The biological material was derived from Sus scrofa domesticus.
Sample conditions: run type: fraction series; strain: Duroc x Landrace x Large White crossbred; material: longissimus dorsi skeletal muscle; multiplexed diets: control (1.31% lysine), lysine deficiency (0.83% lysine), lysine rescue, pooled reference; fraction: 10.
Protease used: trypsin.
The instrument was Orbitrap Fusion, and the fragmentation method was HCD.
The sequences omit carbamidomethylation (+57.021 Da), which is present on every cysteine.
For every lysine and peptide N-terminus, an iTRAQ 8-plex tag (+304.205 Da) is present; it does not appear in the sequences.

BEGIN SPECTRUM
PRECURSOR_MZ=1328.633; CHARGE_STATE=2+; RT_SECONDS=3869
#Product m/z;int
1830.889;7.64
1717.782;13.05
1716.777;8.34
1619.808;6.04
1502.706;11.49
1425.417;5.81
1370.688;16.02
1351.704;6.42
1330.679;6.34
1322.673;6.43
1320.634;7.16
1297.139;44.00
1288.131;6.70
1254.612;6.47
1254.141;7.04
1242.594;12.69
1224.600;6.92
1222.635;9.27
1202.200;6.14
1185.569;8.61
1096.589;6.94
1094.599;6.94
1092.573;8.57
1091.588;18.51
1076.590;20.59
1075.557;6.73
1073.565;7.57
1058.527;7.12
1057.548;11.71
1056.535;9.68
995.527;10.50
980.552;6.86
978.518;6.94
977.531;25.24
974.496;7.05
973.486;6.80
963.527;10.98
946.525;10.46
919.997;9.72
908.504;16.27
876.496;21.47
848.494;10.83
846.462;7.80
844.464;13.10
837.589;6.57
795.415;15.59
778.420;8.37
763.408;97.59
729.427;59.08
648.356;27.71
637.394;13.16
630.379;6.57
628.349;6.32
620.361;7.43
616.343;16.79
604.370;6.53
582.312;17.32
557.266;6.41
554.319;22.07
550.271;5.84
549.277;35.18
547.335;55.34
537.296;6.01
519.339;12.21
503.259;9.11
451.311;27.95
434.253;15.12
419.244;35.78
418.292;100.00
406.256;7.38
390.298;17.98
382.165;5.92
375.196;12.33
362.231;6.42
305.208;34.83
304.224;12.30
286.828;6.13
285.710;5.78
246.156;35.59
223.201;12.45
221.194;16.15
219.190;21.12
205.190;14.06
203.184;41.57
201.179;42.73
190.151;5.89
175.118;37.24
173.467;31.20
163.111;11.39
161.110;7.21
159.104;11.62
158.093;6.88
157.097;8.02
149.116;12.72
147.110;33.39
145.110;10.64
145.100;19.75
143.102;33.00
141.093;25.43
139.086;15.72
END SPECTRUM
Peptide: LETDISQMQGEM[+15.9949]EDILQEAR (likely) / LETDISQM[+15.9949]QGEMEDILQEAR (unlikely)
The site of the modification is ambiguous.
Measured neutral mass: 2655.251 Da
Interpreted peaks for the first candidate:
- 418.292: b1
- 763.408: b4
- 729.427: y6
- 547.335: b2
- 175.118: y1
- 246.156: y2
- 876.496: b5
- 1091.588: b7
- 390.298: a1
- 616.343: y5
- 844.464: y7
- 1717.782: y15-CH4SO iso1
- 1242.594: y11-CH4SO
- 375.196: y3
- 519.339: a2
- 1057.548: y9-CH4SO iso1
- 963.527: b6
- 1056.535: y9-CH4SO
- 1222.635: b8
- 503.259: y4
- 1185.569: y10-CH4SO
- 1716.777: y15-CH4SO
- 1073.565: b7-H2O
- 974.496: y8 iso1
- 158.093: y1-NH3
- 973.486: y8
- 630.379: b3-H2O